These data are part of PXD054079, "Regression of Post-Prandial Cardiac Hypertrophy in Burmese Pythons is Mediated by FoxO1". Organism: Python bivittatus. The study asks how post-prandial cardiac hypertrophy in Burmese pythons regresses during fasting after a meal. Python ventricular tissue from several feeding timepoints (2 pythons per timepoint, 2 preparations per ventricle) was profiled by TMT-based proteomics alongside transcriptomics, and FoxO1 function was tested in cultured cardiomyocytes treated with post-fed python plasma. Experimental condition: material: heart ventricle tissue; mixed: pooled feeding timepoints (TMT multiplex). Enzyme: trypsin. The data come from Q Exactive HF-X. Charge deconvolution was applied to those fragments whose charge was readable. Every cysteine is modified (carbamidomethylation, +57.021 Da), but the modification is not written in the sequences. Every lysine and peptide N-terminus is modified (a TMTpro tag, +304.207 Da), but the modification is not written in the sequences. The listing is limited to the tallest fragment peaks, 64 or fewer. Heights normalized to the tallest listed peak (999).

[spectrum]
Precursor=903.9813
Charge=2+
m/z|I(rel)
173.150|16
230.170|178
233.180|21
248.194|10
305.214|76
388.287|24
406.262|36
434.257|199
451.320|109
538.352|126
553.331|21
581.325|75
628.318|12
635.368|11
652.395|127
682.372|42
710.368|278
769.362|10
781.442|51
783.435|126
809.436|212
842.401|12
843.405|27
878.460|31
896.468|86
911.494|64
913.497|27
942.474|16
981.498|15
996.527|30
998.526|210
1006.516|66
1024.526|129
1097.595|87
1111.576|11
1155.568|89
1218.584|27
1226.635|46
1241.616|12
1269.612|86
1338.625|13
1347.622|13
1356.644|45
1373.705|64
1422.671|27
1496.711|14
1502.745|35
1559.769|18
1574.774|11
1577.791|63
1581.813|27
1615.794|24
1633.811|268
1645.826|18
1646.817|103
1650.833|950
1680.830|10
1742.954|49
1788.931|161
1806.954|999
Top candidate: EFEVSQMNSK
Match confidence: 0.99
Modified residues: only the fixed ones
Formula: C66[13C]14H129N15[15N]4O25S
Precursor error: +0.1 ppm
Intensity explained: 62%
Bond coverage: 9 of 9
From protein: Myosin heavy chain, cardiac muscle isoform isoform X3 (LOC103050634, A0A9F2QWV4)
Residues: 1174-1183
Precursor neutral mass: 1805.948 Da
Residues whose order the peaks leave open: none
Assigned peaks: tag ion 305.214, a1 406.262, b1 434.257, y1 451.320, y2 538.352, a2 553.331, b2 581.325, y3-NH3 635.368, y3 652.395, a3 682.372, b3 710.368, a4 781.442, y4 783.435, b4 809.436, b5-H2O 878.460, b5 896.468, y5 911.494, y6-NH3 981.498, a6 996.527, y6 998.526, b6-H2O 1006.516, b6 1024.526, y7 1097.595, b7 1155.568, y8 1226.635, a8 1241.616, b8 1269.612, b9-H2O 1338.625, b9 1356.644, y9 1373.705, precursor 1806.954